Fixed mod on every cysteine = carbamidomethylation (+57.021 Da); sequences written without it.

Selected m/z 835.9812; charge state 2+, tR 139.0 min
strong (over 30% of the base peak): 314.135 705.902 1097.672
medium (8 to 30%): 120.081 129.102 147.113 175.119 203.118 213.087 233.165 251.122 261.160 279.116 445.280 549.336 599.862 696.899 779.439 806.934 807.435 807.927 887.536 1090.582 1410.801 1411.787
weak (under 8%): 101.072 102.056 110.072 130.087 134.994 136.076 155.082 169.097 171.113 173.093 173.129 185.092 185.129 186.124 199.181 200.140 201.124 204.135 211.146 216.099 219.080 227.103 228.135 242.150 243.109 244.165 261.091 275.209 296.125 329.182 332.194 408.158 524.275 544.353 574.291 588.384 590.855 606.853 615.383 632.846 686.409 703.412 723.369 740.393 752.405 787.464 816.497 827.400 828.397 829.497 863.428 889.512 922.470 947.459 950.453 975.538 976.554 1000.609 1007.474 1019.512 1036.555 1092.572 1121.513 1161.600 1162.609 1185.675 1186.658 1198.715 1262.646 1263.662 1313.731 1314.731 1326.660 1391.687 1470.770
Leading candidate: LFPDTPLALDANKKK [firm]
Mods: none
Molecular formula: C77H127N19O22
Calculated mass: 1669.9403 Da
Bond coverage: 12 of 14
Protein match: Interleukin enhancer-binding factor 3 (ILF3, Q12906)
Neutral mass: 1669.948 Da
Order not fixed by the main ion series: A11-K13
Fragment ions: 120.08 imm. F, 129.10 y1-H2O, 130.09 y1-NH3, 147.11 y1, 185.09 PD-CO internal, 185.13 LA internal, 211.15 PL internal, 213.09 PD internal, 233.17 a2, 261.16 b2, 275.21 y2, 296.13 PDT-H2O internal, 314.14 PDT internal, 524.28 PDTPL internal, 549.34 y10²⁺, 574.29 b5, 588.38 y5, 590.86 y11-H2O²⁺, 599.86 y11²⁺, 696.90 y13-H2O²⁺, 703.41 y6, 705.90 y13²⁺, 779.44 y14²⁺, 816.50 y7, 887.54 y8, 1000.61 y9, 1097.67 y10, 1198.72 y11, 1313.73 y12, 1314.73 y12 isotope, 1410.80 y13

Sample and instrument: Sample: Homo sapiens. Fragmented by HCD.